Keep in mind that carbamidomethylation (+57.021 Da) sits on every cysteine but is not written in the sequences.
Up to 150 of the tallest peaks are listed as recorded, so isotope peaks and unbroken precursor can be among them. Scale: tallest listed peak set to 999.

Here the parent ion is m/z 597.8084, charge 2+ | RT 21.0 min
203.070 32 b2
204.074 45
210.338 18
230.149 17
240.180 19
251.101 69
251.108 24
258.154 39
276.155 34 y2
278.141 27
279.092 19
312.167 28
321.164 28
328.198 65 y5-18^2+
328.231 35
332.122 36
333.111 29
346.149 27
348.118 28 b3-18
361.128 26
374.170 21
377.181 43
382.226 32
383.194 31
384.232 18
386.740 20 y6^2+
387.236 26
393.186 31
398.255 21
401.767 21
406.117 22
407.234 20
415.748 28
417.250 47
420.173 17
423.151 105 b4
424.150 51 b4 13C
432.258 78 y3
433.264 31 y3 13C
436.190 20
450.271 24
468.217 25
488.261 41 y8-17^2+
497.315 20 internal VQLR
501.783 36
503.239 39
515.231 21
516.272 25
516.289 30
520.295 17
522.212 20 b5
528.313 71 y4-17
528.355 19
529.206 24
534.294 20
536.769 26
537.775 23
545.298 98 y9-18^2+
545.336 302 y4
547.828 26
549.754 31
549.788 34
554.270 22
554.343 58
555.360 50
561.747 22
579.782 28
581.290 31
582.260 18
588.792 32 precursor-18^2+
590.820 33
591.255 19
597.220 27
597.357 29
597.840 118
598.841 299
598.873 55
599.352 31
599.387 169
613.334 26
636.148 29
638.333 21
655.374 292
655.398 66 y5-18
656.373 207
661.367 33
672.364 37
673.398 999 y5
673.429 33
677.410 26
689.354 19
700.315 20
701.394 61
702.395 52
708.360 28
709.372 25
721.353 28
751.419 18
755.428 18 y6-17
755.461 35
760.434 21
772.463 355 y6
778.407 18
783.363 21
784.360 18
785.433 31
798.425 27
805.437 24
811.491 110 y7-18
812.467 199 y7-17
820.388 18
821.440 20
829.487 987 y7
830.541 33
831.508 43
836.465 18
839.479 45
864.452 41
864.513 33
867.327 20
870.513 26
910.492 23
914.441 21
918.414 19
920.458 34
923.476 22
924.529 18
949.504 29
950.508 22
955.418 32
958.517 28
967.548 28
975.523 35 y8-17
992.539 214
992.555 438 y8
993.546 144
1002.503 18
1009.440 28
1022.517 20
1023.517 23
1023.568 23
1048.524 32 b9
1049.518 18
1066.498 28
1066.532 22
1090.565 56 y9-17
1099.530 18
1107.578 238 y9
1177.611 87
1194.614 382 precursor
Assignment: SDYGVQLREK (confident)
Modified residues: none; Theoretical neutral mass: 1193.6041 Da; Share of listed intensity explained: 51%; Cleavages seen: 9 of 9; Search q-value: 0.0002; Protein match: Small ribosomal subunit protein uS4 (rpsD, P0A7W0); Location: 49-58; Protein's organism: Escherichia coli; Precursor neutral mass: 1193.602 Da; Specificity: one end was not made by the enzyme

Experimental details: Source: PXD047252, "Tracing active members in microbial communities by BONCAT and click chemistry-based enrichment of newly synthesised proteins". Species listed for the study: Saccharomyces cerevisiae and Escherichia coli str. K-12 substr. W3110. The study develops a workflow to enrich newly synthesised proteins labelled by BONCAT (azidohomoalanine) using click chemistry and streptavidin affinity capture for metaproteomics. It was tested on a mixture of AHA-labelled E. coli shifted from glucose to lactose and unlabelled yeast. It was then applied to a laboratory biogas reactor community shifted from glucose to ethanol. Experimental condition: extract: newly synthesised protein eluate (amino acid-blocked streptavidin beads). Digestion: trypsin. The experiment used Bruker Daltonics timsTOF series as its mass spectrometer.